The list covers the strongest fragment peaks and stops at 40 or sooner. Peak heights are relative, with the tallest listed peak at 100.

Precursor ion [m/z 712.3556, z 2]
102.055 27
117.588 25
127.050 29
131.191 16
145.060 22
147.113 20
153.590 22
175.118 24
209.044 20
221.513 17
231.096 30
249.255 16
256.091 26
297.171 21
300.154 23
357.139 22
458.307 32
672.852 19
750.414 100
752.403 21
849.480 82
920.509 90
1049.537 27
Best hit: GSETEAVYEGILR
P(correct): 99%
Formula: C61H98N16O23 | Calculated mass: 1422.6991 Da | Mass error: -1.7 ppm | Species: Nitrospira moscoviensis | Measured neutral mass: 1422.697 Da
Marked peaks:
imm. E 102.055
b2-H2O 127.050
b2 145.060
y1 175.118
internal ET 231.096
b3-H2O 256.091
internal EAV 300.154
b4-H2O 357.139
y4 458.307
y6 750.414
y7 849.480
y8 920.509

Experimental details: organism=Nitrospira moscoviensis. The sample: run type: fraction series; strain: M-1; genome: NZ_CP011801.1; material: cells; medium: NOB mineral salts medium with nitrite; setting: membrane bioreactor, steady state; extract: soluble protein fraction, high pH reversed-phase fractionated; fraction: high pH fraction 2. Digestion: trypsin. The instrument used was Q Exactive.